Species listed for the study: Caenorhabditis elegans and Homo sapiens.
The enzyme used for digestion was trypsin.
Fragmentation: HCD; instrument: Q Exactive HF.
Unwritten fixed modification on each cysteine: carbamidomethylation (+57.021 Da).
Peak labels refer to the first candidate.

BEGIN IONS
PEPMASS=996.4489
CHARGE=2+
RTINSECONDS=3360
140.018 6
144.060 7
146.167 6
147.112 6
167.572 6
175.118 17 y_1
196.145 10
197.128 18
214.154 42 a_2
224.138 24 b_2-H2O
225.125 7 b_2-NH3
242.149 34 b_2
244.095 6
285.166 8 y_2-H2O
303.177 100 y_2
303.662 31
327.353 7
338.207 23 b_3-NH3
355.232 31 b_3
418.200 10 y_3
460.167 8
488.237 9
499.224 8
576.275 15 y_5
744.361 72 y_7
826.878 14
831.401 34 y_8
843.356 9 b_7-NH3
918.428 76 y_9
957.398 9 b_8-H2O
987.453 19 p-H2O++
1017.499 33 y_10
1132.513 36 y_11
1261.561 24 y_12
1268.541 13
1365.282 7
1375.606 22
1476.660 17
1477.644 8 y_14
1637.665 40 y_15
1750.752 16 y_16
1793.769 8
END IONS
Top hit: QLLCTN[Deamidated]EDVSSPASADQR (confidence 0.30)
Neutral mass: 1990.883 Da